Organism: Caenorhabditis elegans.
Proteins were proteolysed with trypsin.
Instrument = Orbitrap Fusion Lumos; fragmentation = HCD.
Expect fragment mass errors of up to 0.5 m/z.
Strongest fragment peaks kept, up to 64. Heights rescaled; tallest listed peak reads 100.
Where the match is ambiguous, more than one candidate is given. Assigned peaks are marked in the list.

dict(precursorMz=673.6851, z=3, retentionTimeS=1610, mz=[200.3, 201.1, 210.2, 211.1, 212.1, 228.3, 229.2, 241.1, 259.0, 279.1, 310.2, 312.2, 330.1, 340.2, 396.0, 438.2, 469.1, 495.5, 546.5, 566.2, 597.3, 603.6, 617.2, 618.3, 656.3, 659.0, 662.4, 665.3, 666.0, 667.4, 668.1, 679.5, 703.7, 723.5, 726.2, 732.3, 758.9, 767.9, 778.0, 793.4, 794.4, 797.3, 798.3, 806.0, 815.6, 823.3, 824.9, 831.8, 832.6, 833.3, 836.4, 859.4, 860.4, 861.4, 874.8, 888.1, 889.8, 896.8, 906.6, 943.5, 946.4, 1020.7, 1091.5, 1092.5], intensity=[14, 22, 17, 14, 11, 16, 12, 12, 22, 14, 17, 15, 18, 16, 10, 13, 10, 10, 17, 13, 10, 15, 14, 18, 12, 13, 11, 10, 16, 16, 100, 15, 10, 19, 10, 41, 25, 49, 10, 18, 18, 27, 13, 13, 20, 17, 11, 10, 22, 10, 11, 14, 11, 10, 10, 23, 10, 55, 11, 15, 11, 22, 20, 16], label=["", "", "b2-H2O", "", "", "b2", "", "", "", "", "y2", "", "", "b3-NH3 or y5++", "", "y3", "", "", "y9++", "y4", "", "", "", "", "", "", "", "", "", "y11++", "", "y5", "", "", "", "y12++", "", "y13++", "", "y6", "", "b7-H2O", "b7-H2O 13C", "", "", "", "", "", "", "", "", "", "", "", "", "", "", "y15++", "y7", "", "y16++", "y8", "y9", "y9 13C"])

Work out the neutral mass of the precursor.
A neutral mass of 2018.033 Da follows from (m/z − 1.00728) × 3.

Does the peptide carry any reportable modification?
Modifications to report: none.

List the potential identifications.
QVEEAEELANLNLQKYK
Match confidence: 0.99
Could also be: none close

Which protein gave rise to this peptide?
Myosin-4 (unc-54, P02566), residues 1890 to 1906.

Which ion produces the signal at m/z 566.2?
At m/z 566.2: y4, corresponding to the last 4 residues (QKYK), charge 1+.

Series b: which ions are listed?
b2.